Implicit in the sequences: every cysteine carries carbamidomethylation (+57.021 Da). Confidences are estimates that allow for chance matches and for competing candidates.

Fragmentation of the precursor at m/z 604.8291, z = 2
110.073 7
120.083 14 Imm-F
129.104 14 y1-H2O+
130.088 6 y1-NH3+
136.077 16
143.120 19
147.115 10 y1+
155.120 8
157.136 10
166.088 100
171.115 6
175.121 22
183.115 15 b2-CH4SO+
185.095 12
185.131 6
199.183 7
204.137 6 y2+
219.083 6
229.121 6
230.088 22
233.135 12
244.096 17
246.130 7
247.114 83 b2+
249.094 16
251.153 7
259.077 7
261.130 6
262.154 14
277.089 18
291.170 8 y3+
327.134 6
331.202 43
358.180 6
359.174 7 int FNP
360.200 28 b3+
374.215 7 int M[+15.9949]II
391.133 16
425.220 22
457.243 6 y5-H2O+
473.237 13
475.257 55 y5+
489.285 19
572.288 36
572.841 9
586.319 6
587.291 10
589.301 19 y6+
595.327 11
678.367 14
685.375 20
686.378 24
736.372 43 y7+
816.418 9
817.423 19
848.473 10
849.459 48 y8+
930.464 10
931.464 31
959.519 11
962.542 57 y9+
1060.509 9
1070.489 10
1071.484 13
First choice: VM[+15.9949]IIFNPSSGK (confidence 99%)
Modifications: oxidation on M2 | Theoretical neutral mass: 1207.6271 Da | Error: +13.7 ppm | Intensity explained: 37% | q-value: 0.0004 | Species: Carnobacterium maltaromaticum | Observed mass: 1207.644 Da | Order taken from the database: V1-M2, P7-S8
Likely also present: M[+15.9949]ENMLFYSR, 2+, precursor 603.78. Ions: y1+ 175.121, y2+ 262.154, b2+ 277.089, b3+ 391.133, y3+ 425.220, y4+ 572.288, y5+ 685.375, y6+ 816.418, y7+ 930.464

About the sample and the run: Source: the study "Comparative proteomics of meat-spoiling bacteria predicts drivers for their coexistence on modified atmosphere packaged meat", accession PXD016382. The sample: material: bacterial cells; medium: meat simulation medium; time: exponential growth phase. Proteolytic enzyme: trypsin. Spectra from Q Exactive HF-X, fragmentation method HCD.